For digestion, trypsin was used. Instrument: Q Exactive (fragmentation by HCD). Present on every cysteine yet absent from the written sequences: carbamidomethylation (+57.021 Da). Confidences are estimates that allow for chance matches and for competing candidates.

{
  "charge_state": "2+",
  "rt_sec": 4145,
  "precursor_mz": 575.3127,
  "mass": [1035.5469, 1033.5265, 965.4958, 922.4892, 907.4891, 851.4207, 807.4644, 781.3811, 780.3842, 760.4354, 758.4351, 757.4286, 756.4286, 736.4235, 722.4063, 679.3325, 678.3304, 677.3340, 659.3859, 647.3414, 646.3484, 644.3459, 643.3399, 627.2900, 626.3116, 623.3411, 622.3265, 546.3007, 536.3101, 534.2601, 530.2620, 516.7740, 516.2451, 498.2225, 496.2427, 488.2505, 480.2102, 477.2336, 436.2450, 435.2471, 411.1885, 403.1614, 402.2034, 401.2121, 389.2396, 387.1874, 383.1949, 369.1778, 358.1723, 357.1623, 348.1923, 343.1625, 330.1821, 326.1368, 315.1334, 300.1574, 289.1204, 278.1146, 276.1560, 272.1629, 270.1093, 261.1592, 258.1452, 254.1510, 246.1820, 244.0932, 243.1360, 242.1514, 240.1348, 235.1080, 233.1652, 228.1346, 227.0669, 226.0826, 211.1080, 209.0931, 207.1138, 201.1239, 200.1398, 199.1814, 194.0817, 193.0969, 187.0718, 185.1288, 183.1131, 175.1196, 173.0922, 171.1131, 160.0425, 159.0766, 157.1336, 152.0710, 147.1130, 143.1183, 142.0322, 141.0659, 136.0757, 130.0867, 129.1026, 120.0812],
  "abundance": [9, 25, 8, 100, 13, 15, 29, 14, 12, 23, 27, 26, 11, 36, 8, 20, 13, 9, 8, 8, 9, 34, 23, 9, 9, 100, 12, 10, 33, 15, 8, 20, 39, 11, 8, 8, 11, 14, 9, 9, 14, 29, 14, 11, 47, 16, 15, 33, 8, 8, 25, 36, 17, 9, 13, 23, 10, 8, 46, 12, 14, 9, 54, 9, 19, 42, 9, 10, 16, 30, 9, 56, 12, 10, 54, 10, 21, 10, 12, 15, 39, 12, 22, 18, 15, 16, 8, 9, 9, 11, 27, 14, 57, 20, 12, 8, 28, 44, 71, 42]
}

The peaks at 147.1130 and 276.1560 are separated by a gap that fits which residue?
The spacing comes out at 129.0430. That corresponds to glutamate (E), residue mass 129.0426.

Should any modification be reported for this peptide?
No, nothing to report.

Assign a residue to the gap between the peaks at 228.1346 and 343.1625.
The step is 115.0279; aspartate (D) has residue mass 115.0269 and matches it.

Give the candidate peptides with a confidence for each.
#1 VQDAISFIEK: 99%

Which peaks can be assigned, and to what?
{"922.4892": "y8", "623.3411": "y5", "129.1026": "y1-H2O", "147.1130": "y1", "228.1346": "b2", "258.1452": "y2-H2O", "211.1080": "b2-NH3", "389.2396": "y3", "276.1560": "y2", "130.0867": "y1-NH3", "120.0812": "immonium F", "736.4235": "y6", "343.1625": "b3", "536.3101": "y4", "807.4644": "y7", "348.1923": "internal-ISF", "1033.5265": "y9-NH3", "300.1574": "internal-DAI", "516.7740": "y9-H2O++", "330.1821": "internal-ISF-H2O", "387.1874": "internal-DAIS", "477.2336": "internal-SFIE", "200.1398": "a2", "272.1629": "internal-AIS", "326.1368": "b3-NH3", "254.1510": "internal-AIS-H2O"}

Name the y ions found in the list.
y1, y2, y3, y4, y5, y6, y7 and y8.

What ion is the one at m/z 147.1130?
m/z: 147.1130 | Ion: y1 | Description: the last residue (K), charge 1+

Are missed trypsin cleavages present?
None.